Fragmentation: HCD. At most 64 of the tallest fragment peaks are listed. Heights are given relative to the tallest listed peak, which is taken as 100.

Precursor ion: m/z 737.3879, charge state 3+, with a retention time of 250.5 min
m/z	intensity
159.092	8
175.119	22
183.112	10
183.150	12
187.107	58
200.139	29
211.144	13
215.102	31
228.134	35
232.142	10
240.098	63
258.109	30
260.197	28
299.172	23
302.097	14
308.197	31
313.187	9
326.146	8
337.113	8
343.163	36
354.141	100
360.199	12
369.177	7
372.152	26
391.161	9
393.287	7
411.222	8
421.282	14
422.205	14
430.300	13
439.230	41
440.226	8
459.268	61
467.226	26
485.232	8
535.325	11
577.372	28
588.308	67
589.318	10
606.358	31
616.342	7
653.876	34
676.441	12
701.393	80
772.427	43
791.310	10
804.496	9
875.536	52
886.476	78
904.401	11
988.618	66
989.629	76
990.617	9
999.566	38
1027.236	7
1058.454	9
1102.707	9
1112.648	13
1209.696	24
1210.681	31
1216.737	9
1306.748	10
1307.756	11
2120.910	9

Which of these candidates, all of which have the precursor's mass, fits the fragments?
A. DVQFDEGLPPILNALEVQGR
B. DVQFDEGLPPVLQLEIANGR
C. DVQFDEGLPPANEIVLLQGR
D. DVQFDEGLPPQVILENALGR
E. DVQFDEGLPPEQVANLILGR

A, i.e. DVQFDEGLPPILNALEVQGR.

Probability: 0.99
Labelled peaks: {"y(6)": 701.393, "y(8)": 886.476, "y(5)": 588.308, "y(4)": 459.268, "a(2)": 187.107, "y(7)": 772.427, "y(9)": 999.566, "b(3)": 343.163, "y(12)²⁺": 653.876, "int(PPILNA)": 606.358, "b(2)": 215.102, "int(LPP)": 308.197, "y(11)": 1209.696, "int(LNA)": 299.172, "y(1)": 175.119, "int(LPPI)": 421.282, "int(DEG)": 302.097, "y(10)": 1112.648, "y(3)": 360.199, "b(8)": 904.401, "y(12) isotope": 1307.756, "int(PPILN)": 535.325, "y(2)": 232.142, "b(7)": 791.310, "y(12)": 1306.748, "int(QFD)": 391.161}